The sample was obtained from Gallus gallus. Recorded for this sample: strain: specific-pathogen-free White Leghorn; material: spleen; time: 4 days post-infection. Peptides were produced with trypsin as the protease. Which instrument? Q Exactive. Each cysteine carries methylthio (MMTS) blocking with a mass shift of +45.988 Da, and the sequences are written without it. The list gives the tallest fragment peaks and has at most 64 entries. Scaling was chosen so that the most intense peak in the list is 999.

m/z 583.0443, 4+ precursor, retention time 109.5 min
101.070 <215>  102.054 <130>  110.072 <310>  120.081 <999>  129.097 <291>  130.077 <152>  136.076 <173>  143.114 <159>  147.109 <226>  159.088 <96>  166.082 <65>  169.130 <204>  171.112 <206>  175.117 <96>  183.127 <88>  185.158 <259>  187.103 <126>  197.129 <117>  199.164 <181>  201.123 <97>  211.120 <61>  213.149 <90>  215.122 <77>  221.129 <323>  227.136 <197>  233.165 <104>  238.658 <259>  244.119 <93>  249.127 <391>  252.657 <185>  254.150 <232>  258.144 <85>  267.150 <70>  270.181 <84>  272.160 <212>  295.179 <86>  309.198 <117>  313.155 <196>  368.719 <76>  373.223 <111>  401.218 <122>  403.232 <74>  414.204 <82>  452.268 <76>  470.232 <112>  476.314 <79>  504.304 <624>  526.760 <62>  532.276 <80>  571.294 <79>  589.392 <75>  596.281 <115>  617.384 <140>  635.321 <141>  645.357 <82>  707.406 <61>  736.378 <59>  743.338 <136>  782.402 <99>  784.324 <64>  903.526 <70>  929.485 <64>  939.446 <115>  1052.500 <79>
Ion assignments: Q immonium = 101.070, E immonium = 102.054, H immonium = 110.072, F immonium = 120.081, b4²⁺ = 252.657, y2-NH3 = 258.144, b5²⁺ = 309.198, y4 = 403.232, b4 = 504.304, y5 = 532.276, b9²⁺ = 571.294, a5 = 589.392, b5 = 617.384, b10²⁺ = 635.321, y6 = 645.357, y7 = 782.402, y8 = 929.485
Leading candidate: IRPHIFFDDQMFHIEGAQK
Reliability: very high, 99%
Formula: C107H157N29O28S; Calculated monoisotopic mass: 2328.1474 Da; Precursor error: +0.3 ppm; Share of listed intensity explained: 35%; Bonds covered: 9 of 18; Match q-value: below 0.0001; Source protein: 5'-nucleotidase, cytosolic IB (NT5C1B, F1NV37); Position in protein: 319-337; Precursor neutral mass: 2328.148 Da